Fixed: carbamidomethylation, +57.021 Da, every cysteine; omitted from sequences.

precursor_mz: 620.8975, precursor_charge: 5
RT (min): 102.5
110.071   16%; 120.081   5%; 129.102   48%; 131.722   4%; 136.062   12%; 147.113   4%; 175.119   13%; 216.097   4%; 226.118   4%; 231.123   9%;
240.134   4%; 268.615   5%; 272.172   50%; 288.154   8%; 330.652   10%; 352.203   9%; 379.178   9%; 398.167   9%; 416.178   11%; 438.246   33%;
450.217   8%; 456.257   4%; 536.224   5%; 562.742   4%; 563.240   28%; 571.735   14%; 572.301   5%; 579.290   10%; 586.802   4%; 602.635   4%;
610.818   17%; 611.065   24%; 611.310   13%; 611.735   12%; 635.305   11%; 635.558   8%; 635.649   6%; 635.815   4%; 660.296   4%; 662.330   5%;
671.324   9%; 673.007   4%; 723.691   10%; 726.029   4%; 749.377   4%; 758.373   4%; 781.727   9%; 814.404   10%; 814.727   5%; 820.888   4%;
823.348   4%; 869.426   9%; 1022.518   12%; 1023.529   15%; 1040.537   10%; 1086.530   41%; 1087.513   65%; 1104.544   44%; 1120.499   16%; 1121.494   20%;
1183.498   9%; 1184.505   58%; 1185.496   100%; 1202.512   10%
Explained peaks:
175.119,y1 +R
272.172,y2 +P
536.224,y4 +PS[Phospho]
268.615,y4++
635.305,y16+++
758.373,y20+++
814.404,y22+++ +PA
416.178,b4
563.240,b5 +F
660.296,b6 +P
330.652,b6++
379.178,b7++ +P
450.217,b9++ +AA
438.246,y4-H3PO4
288.154,y5-H3PO4++
352.203,y6-H3PO4++
671.324,y12-H3PO4++
398.167,b4-H2O
240.134,int(PAA)
110.071,imm. H
120.081,imm. F
Candidate sequences:
1. GDKDFPPAAAQVAHQKPHASMDKHPS[Phospho]PR [90%]
PTMs: phosphorylation on S26 | Chemical formula: C131H203N42O42PS | Theoretical neutral mass: 3099.4498 Da | Precursor error: +0.4 ppm | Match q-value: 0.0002 | Taxon: Homo sapiens | Observed mass: 3099.451 Da | Order taken from the database: G1-D4, A10-V12, A13-H24, P25-S26

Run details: Organism of origin: Homo sapiens. Conditions of this sample: health: multiple myeloma; strain: AMO-1; extract: phosphopeptide enrichment (Fe3+-IMAC). Enzymatic digestion was performed using trypsin. The spectra come from Q Exactive Plus, and fragmentation was by HCD.